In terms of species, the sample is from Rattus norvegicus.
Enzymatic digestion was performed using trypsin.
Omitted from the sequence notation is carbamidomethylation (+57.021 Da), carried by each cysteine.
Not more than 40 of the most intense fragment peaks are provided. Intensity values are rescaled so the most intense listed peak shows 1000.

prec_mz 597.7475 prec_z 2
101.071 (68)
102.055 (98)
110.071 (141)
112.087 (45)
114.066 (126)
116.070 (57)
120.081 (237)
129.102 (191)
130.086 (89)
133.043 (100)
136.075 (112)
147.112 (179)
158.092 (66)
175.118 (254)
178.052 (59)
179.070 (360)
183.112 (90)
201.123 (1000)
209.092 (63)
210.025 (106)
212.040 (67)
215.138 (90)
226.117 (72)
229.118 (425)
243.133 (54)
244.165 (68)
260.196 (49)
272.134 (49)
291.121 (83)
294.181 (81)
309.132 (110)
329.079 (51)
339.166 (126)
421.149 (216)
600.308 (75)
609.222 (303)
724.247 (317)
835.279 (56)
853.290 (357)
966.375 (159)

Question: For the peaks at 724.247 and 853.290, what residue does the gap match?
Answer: The gap equals 129.043 and corresponds to glutamate (E), which has a residue mass of 129.043.

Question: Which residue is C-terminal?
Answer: Arginine [R].

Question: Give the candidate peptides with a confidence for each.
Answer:
1) DLLEDCCNR (prob. 0.99)

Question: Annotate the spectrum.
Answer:
102.055: E immonium
112.087: R-NH3 immonium
133.043: C(cam) immonium
158.092: y1-NH3
175.118: y1
201.123: a2
215.138: internal LE-CO
229.118: b2
243.133: internal LE
272.134: y2-NH3
609.222: y4
724.247: y5
835.279: y6-H2O
853.290: y6
966.375: y7

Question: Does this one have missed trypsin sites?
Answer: The peptide contains none.

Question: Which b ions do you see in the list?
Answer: b2.

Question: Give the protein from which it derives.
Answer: Afamin (Afm, P36953), residues 379 to 387.